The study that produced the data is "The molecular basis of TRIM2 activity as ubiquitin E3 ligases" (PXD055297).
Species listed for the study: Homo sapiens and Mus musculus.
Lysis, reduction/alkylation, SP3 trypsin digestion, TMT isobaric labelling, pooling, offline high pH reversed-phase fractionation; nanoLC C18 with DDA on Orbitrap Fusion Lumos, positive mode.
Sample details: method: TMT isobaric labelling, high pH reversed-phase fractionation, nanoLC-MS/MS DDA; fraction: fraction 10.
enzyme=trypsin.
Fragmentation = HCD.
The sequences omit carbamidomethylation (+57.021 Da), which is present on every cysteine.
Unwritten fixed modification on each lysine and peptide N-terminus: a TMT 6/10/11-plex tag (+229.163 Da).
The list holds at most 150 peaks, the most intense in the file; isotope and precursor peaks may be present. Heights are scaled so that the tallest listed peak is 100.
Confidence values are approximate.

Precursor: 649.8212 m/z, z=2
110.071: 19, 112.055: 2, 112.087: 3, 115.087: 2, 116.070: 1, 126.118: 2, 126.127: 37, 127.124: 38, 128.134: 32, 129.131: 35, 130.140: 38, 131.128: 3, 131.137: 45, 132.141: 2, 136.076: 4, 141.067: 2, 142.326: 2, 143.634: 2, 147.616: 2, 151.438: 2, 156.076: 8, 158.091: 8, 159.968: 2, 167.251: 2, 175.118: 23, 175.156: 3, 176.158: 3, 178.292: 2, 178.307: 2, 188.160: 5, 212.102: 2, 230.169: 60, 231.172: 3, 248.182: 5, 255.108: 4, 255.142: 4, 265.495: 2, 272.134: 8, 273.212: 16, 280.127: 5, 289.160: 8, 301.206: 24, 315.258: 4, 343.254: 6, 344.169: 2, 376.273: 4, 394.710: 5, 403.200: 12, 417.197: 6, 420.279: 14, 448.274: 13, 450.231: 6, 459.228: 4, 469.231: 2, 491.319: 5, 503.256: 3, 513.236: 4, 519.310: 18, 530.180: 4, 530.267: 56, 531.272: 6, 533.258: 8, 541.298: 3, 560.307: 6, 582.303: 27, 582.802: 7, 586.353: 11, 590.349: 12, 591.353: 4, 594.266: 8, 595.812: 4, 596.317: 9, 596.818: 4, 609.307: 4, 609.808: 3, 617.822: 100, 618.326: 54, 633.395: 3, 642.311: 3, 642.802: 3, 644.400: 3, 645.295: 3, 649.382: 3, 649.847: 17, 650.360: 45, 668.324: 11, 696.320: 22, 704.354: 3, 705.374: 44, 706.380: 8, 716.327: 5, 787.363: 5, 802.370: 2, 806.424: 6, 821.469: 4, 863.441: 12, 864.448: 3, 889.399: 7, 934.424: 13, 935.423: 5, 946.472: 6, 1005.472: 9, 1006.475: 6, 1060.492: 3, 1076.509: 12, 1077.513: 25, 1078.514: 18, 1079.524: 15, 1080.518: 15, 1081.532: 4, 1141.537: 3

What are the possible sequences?
AFAADTGM[+15.9949]NR, confident, 99%

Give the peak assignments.
112.09 -> imm(R-NH3), 126.12 -> reporter ion, 126.13 -> reporter ion, 127.12 -> reporter ion, 128.13 -> reporter ion, 129.13 -> reporter ion, 130.14 -> reporter ion, 131.14 -> reporter ion, 132.14 -> reporter ion 13C, 158.09 -> y1-NH3, 175.12 -> y1, 230.17 -> cleaved tag, 231.17 -> cleaved tag 13C, 272.13 -> y2-NH3, 273.21 -> a1, 289.16 -> y2, 301.21 -> b1, 420.28 -> a2, 448.27 -> b2, 491.32 -> a3, 519.31 -> b3, 530.27 -> y5-CH4SO, 531.27 -> y5-CH4SO 13C, 590.35 -> b4, 591.35 -> b4 13C, 594.27 -> y5, 617.82 -> precursor-CH4SO 2+, 618.33 -> precursor-CH4SO 2+ 13C, 645.30 -> y6-CH4SO, 705.37 -> b5, 706.38 -> b5 13C, 716.33 -> y7-CH4SO, 787.36 -> y8-CH4SO, 806.42 -> b6, 863.44 -> b7, 864.45 -> b7 13C

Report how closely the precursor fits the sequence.
Against the calculated m/z of 649.8217, the error is -0.7 ppm.